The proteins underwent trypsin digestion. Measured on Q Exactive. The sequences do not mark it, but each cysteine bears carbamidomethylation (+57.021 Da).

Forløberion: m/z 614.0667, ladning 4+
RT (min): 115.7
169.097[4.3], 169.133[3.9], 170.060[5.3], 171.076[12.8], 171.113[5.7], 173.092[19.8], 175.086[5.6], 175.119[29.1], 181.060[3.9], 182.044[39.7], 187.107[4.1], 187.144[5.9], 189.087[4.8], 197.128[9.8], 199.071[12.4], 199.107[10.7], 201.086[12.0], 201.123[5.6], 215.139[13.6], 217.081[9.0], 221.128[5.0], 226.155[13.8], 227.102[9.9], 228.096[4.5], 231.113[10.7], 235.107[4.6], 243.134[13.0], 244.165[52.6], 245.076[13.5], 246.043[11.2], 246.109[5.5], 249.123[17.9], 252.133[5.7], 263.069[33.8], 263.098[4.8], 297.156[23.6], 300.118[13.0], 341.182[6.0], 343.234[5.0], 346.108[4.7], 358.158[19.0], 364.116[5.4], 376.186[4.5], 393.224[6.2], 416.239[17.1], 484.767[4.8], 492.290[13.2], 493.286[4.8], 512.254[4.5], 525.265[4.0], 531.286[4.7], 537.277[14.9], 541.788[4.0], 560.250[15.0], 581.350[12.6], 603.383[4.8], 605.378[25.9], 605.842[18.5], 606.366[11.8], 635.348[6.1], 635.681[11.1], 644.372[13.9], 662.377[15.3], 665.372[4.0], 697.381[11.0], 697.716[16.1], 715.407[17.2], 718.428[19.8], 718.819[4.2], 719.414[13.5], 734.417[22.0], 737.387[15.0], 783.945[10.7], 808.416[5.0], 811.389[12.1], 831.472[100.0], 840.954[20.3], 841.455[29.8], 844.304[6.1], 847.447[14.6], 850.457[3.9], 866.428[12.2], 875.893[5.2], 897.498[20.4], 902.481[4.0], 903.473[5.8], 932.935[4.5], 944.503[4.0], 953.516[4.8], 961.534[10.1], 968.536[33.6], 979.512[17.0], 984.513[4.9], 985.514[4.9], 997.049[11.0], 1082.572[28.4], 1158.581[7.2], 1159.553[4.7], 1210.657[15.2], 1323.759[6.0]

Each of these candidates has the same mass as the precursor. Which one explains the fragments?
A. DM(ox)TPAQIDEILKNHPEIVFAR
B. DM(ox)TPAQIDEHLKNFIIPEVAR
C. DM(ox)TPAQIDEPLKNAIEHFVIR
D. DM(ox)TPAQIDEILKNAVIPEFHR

Best fit: A
b and y ions matched in the spectrum: 22 for A, 8 for B, 8 for C and 16 for D.

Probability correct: 99%
Fragment matches:
mz,ion
175.119,y1
393.224,y3
492.290,y4
605.378,y5
734.417,y6
831.472,y7
416.239,y7++
968.536,y8
484.767,y8++
1082.572,y9
541.788,y9++
1210.657,y10
605.842,y10++
1323.759,y11
662.377,y11++
840.954,y14++
897.498,y15++
961.534,y16++
997.049,y17++
697.381,y18+++
263.069,b2
364.116,b3
199.071,b2-CH4SO
300.118,b3-CH4SO
346.108,b3-H2O
297.156,int. PAQ
358.158,int. IDE
493.286,int. LKNH
525.265,int. PAQID
697.716,y18+++ M+1
841.455,y14++ M+1